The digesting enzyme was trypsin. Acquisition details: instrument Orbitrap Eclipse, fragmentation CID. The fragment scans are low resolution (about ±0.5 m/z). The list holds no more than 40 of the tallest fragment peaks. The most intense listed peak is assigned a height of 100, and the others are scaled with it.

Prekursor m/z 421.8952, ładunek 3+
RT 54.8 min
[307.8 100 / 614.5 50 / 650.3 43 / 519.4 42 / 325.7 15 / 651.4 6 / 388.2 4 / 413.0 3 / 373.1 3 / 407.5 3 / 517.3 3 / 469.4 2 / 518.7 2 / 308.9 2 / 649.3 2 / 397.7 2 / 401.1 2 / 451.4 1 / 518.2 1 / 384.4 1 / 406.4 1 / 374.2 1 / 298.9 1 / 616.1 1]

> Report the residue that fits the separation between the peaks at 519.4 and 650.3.
Peak-to-peak difference 130.9; matches methionine (M), residue mass 131.0.

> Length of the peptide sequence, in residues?
Peptide length = 8 residues.

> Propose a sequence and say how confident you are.
(+304.21)-DVMPEVNR
How sure: 99%

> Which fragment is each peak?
{"y5(2+)": 307.8, "y5": 614.5, "b3": 650.3, "b2": 519.4, "b3(2+)": 325.7, "b3 13C": 651.4, "y3": 388.2, "y6(2+)": 373.1, "y4": 517.3}

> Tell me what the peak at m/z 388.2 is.
The peak at m/z 388.2 comes from y3, that is, the last 3 residues (VNR), charge 1+.

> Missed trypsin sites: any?
No missed sites.

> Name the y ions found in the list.
y3, y4, y5 and y6.

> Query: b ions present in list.
b2 and b3.